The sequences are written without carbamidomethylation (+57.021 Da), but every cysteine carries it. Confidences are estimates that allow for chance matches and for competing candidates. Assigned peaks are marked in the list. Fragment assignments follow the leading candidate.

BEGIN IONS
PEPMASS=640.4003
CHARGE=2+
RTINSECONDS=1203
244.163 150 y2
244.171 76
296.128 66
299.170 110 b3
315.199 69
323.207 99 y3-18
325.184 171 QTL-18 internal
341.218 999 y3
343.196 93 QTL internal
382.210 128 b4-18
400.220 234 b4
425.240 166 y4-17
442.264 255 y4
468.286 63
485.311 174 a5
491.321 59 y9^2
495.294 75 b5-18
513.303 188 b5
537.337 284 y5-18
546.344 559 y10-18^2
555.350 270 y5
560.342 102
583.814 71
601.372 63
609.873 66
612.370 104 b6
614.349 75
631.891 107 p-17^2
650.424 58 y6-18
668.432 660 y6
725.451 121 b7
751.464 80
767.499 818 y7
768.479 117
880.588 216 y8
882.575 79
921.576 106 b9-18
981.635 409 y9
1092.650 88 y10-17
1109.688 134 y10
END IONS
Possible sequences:
- AVQTLVLLTPPK (very high, 99%)
Modified residues: none
Elemental formula: C60H106N14O16
Bond coverage: 9 of 11
Source protein: Lipid droplet hydrolase 1 (LDH1, P38139)
Taxon: Saccharomyces cerevisiae
Measured neutral mass: 1278.786 Da

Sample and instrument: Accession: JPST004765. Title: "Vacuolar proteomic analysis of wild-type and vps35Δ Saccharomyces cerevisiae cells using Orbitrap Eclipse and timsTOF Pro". Sample organism: Saccharomyces cerevisiae. Protease: trypsin.